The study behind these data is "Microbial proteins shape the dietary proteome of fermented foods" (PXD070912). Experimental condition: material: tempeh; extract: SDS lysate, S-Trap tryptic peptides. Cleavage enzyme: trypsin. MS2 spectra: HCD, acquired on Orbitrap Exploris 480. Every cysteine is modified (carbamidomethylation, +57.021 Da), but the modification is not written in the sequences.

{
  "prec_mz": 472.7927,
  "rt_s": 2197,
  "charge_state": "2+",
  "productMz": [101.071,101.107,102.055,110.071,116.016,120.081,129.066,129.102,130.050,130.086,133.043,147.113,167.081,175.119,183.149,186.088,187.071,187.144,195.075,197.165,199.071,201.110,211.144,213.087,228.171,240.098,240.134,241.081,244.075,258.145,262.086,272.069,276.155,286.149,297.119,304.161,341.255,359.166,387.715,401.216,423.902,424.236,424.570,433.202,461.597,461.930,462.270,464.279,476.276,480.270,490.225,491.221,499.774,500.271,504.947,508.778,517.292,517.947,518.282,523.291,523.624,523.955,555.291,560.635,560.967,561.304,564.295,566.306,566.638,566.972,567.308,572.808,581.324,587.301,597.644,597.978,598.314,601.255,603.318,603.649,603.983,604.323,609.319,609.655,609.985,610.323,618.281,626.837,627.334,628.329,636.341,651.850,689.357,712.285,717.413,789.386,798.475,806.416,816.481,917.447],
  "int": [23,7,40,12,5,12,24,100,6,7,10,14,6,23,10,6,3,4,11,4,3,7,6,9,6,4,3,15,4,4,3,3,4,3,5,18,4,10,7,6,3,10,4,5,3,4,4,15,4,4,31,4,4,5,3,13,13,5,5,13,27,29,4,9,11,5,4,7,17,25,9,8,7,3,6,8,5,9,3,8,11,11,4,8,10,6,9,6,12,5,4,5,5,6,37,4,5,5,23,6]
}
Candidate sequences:
- KVLDLQTK (very weak, 35%)
Neutral mass: 943.571 Da
Explained peaks: y1 147.113; y6 717.413; y7 816.481; b2 228.171; b3 341.255; b7 798.475; y1-18 129.102; y1-17 130.086; y5-17 587.301; b2-17 211.144; a1 101.107; precursor-17(2+) 464.279; imm. Q 101.071